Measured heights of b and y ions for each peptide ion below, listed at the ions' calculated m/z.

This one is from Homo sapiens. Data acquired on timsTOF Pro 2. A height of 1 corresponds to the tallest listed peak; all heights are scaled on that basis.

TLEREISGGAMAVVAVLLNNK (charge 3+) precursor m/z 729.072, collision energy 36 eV
- 261.156 | 0.18 y2
- 344.182 | 0.28 b3
- 375.199 | 0.18 y3
- 386.240 | 0.45 y7++
- 435.774 | 0.03 y8++
- 488.283 | 0.53 y4
- 500.283 | 0.45 b4
- 507.764 | 0.37 b10++
- 573.285 | 0.48 b11++
- 601.367 | 0.25 y5
- 608.803 | 1.00 b12++
- 658.337 | 0.86 b13++
- 700.435 | 0.74 y6
- 707.872 | 0.33 b14++
- 742.409 | 0.13 b6
- 743.390 | 0.29 b15++
- 771.472 | 0.97 y7
- 792.924 | 0.25 b16++
- 829.441 | 0.23 b7
- 849.466 | 0.15 b17++
- 870.541 | 0.65 y8
- 886.463 | 0.15 b8
- 943.484 | 0.52 b9
- 969.609 | 0.41 y9
- 986.038 | 0.23 y19++
- 1014.521 | 0.48 b10
- 1040.646 | 0.50 y10
- 1145.562 | 0.26 b11
- 1171.687 | 0.28 y11
- 1216.599 | 0.06 b12
- 1315.667 | 0.22 b13
- 1485.773 | 0.06 b15

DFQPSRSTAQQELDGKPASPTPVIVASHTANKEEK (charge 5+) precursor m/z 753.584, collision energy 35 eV
- 276.155 | 0.53 y2
- 391.161 | 0.84 b3
- 559.765 | 0.65 b10++
- 663.854 | 0.50 y12++
- 688.315 | 0.78 b12++
- 713.388 | 0.80 y13++
- 718.373 | 0.20 y6
- 761.915 | 1.00 y14++
- 819.421 | 0.42 y7
- 860.965 | 0.57 y16++
- 904.481 | 0.85 y17++
- 919.427 | 0.57 b8
- 988.526 | 0.48 y19++
- 1022.490 | 0.64 b19++
- 1043.512 | 0.25 y9
- 1114.549 | 0.38 y10
- 1138.598 | 0.60 y22++

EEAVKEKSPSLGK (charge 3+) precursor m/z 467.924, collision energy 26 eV
- 251.155 | 0.78 y5++
- 279.150 | 0.54 b5++
- 317.218 | 0.25 y3
- 404.250 | 0.35 y4
- 429.198 | 0.47 b4
- 487.287 | 1.00 y9++
- 501.303 | 0.49 y5
- 536.822 | 0.18 y10++
- 543.277 | 0.53 b10++
- 572.340 | 0.53 y11++
- 588.335 | 0.49 y6
- 628.330 | 0.21 b12++
- 636.862 | 0.95 y12++
- 686.336 | 0.57 b6
- 716.430 | 0.21 y7
- 845.473 | 0.26 y8
- 901.463 | 0.37 b8

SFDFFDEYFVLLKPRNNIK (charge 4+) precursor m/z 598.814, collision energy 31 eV
- 235.108 | 0.59 b2
- 435.269 | 0.48 y7++
- 491.811 | 0.42 y8++
- 548.353 | 0.60 y9++
- 597.888 | 1.00 y10++
- 671.422 | 0.91 y11++
- 741.437 | 0.15 y6
- 752.954 | 0.38 y12++
- 869.532 | 0.36 y7
- 874.988 | 0.38 y14++
- 888.341 | 0.24 b7
- 948.523 | 0.53 y15++
- 982.616 | 0.20 y8
- 1095.700 | 0.15 y9

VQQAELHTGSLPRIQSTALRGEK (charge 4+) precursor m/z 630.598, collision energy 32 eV
- 356.193 | 0.78 b3
- 427.230 | 0.29 b4
- 556.273 | 0.07 b5
- 631.330 | 0.07 b12++
- 673.399 | 0.99 y6
- 678.391 | 0.76 y12++
- 734.933 | 0.36 y13++
- 806.416 | 0.24 b7
- 806.960 | 0.91 y15++
- 857.484 | 1.00 y16++
- 926.013 | 0.85 y17++
- 982.555 | 0.67 y18++
- 1082.595 | 0.63 y20++

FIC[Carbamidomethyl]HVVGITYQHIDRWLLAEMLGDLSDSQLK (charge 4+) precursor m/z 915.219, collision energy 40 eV
- 421.190 | 0.35 b3
- 475.287 | 0.04 y4
- 481.743 | 0.47 y9++
- 514.273 | 0.60 b9++
- 538.285 | 0.37 y10++
- 558.249 | 0.35 b4
- 590.314 | 0.50 y5
- 595.805 | 0.64 b10++
- 603.805 | 0.21 y11++
- 657.318 | 0.25 b5
- 677.346 | 0.37 y6
- 703.845 | 0.16 y13++
- 756.386 | 0.32 b6
- 784.906 | 0.46 b13++
- 790.430 | 0.21 y7
- 905.457 | 0.05 y8
- 962.479 | 1.00 y9
- 1013.509 | 0.54 b16++
- 1045.533 | 0.23 y18++
- 1070.052 | 0.41 b17++
- 1075.563 | 0.25 y10
- 1102.075 | 0.25 y19++
- 1126.594 | 0.63 b18++
- 1162.112 | 0.39 b19++
- 1170.604 | 0.31 y20++
- 1206.604 | 0.36 y11
- 1226.633 | 0.13 b20++
- 1292.154 | 0.24 b21++
- 1318.661 | 0.22 b11
- 1335.646 | 0.18 y12
- 1348.696 | 0.17 b22++

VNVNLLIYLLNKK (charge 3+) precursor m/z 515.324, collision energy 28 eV
- 502.335 | 0.76 y4
- 540.314 | 0.80 b5
- 615.419 | 0.78 y5
- 616.392 | 1.00 y10++
- 722.948 | 0.74 y12++
- 778.482 | 0.62 y6
- 891.566 | 0.91 y7
- 1004.650 | 0.59 y8
- 1117.734 | 0.31 y9

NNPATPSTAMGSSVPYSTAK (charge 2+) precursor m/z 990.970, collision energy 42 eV
- 397.183 | 0.91 b4
- 498.231 | 1.00 b5
- 666.346 | 0.87 y6
- 765.414 | 0.94 y7
- 852.446 | 0.68 y8
- 985.441 | 0.40 b10
- 996.500 | 0.76 y10
- 1129.494 | 0.51 b12
- 1299.625 | 0.76 y13
- 1315.595 | 0.49 b14
- 1483.710 | 0.47 y15

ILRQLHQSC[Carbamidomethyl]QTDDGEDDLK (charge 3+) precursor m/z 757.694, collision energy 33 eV
- 445.272 | 0.35 b7++
- 488.788 | 0.34 b8++
- 568.803 | 1.00 b9++
- 624.419 | 0.12 b5
- 632.833 | 0.32 b10++
- 676.315 | 0.28 y6
- 691.772 | 0.41 y12++
- 740.870 | 0.27 b12++
- 761.478 | 0.16 b6
- 791.342 | 0.24 y7
- 798.383 | 0.41 b13++
- 824.331 | 0.07 y14++
- 891.415 | 0.32 b15++
- 906.369 | 0.20 y8
- 948.929 | 0.35 b16++
- 1006.442 | 0.36 b17++
- 1007.416 | 0.28 y9
- 1062.984 | 0.33 b18++
- 1135.475 | 0.30 y10
- 1295.506 | 0.27 y11
- 1382.538 | 0.21 y12

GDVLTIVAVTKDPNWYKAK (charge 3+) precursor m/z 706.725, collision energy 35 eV
- 272.124 | 1.00 b3
- 385.208 | 0.60 b4
- 453.745 | 0.50 y7++
- 486.256 | 0.37 b5
- 575.306 | 0.52 y9++
- 599.340 | 0.54 b6
- 625.830 | 0.49 y10++
- 675.364 | 0.60 y11++
- 695.388 | 0.30 y5
- 698.408 | 0.49 b7
- 710.883 | 0.87 y12++
- 760.417 | 0.57 y13++
- 816.959 | 0.25 y14++
- 867.483 | 0.70 y15++
- 868.514 | 0.31 b9
- 906.483 | 0.45 y7
- 924.025 | 0.90 y16++
- 973.559 | 0.34 y17++
- 1021.510 | 0.88 y8
- 1149.605 | 0.21 y9
- 1212.683 | 0.24 b12
- 1250.653 | 0.39 y10
- 1349.721 | 0.32 y11

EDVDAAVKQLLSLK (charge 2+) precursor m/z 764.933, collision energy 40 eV
- 260.197 | 0.83 y2
- 347.229 | 0.73 y3
- 459.172 | 0.56 b4
- 460.313 | 0.64 y4
- 530.209 | 0.84 b5
- 573.397 | 0.70 y5
- 601.246 | 0.75 b6
- 700.315 | 0.47 b7
- 701.456 | 0.41 y6
- 829.551 | 1.00 y7
- 928.619 | 0.51 y8
- 999.656 | 0.45 y9
- 1069.552 | 0.91 b10
- 1070.693 | 0.54 y10
- 1182.636 | 0.38 b11
- 1185.720 | 0.33 y11
- 1269.668 | 0.31 b12
- 1284.789 | 0.27 y12

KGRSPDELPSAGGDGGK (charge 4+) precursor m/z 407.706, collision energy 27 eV
- 261.156 | 0.24 y3
- 321.172 | 0.48 b6++
- 376.183 | 0.49 y4
- 385.693 | 1.00 b7++
- 429.257 | 0.35 b4
- 429.719 | 0.45 y10++
- 433.204 | 0.75 y5
- 442.235 | 0.96 b8++
- 490.226 | 0.74 y6
- 490.762 | 0.41 b9++
- 526.310 | 0.38 b5
- 561.263 | 0.53 y7
- 641.337 | 0.97 b6
- 648.295 | 0.57 y8
- 745.348 | 0.42 y9
- 770.379 | 0.56 b7
- 883.463 | 0.28 b8

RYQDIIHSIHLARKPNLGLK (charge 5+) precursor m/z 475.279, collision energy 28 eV
- 260.197 | 0.28 y2
- 430.302 | 0.45 y4
- 448.230 | 0.35 b3
- 463.746 | 0.46 b7++
- 498.819 | 0.37 y9++
- 563.257 | 0.38 b4
- 623.891 | 0.60 y11++
- 632.333 | 0.48 b10++
- 641.398 | 0.42 y6
- 676.341 | 0.56 b5
- 680.433 | 0.28 y12++
- 723.949 | 0.45 y13++
- 769.493 | 0.21 y7
- 789.425 | 1.00 b6
- 792.478 | 0.28 y14++
- 802.444 | 0.27 b13++
- 996.631 | 0.21 y9

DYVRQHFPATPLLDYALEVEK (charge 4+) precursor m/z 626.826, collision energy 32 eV
- 400.196 | 0.62 b6++
- 426.229 | 0.61 y7++
- 473.730 | 0.58 b7++
- 504.266 | 0.53 y4
- 522.257 | 0.36 b8++
- 557.775 | 0.64 b9++
- 608.299 | 0.37 b10++
- 617.350 | 0.49 y5
- 656.825 | 0.19 b11++
- 662.326 | 0.22 b5
- 688.388 | 0.74 y6
- 713.367 | 1.00 b12++
- 799.385 | 0.23 b6
- 827.423 | 0.62 b14++
- 851.451 | 0.34 y7
- 946.453 | 0.33 b7
- 966.478 | 0.51 y8
- 1043.506 | 0.28 b8
- 1079.562 | 0.25 y9
- 1114.543 | 0.28 b9
- 1179.592 | 0.27 b20++
- 1192.646 | 0.23 y10
- 1215.591 | 0.25 b10
- 1289.699 | 0.38 y11